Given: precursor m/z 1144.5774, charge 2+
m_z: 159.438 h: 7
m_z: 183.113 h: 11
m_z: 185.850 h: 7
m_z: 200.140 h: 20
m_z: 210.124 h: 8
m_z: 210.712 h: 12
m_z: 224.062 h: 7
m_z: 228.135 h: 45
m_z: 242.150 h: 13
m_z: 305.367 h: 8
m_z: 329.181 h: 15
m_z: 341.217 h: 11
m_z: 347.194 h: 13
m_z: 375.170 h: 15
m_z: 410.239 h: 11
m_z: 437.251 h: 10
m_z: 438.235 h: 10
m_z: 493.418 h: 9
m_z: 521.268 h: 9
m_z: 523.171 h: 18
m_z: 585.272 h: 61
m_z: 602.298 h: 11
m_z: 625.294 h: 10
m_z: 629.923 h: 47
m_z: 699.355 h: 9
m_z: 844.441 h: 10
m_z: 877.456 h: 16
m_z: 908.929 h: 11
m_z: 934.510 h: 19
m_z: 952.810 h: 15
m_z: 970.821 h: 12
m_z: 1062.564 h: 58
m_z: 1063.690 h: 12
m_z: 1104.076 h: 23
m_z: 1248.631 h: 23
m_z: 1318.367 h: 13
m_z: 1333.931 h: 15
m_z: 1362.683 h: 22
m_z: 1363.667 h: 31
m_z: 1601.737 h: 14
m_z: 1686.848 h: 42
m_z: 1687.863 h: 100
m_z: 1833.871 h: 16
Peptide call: QVLNM[Oxidation]PNLNADQRNGFIQSL
Reliability: 98%
Also possible: n/a
Chemical formula: C97H158N30O32S
Theoretical neutral mass: 2287.1379 Da
Error: +1.0 ppm
Share of listed intensity explained: 52%
Cleavages seen: 10 of 19
Observed mass: 2287.140 Da
Stretches of unproven order: Q1-V2, N7-L8, A10-D11, R13-I17, Q18-L20
Fragment matches:
b5-NH3: 585.272
y9: 1062.564
b2: 228.135
y15: 1686.848
y11: 1248.631
y12: 1362.683
a2: 200.140
y8: 934.510
y16: 1833.871
LNM[Oxidation] internal: 375.170
y3-H2O: 329.181
y3: 347.194
IQ internal: 242.150
b5: 602.298
y16-NH3(2+): 908.929
b3: 341.217
PNLNAD internal: 625.294
b4-NH3: 438.235
b4-H2O: 437.251
b6: 699.355
b2-H2O: 210.124

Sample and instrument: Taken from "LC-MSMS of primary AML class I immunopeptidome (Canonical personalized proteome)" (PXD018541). The analysed material came from Homo sapiens. Recorded for this sample: material: leukemic blasts; clinical group: acute myeloid leukemia; extract: MHC class I peptides. Digestion: none; peptides measured without protease treatment. Instrument | Q Exactive HF.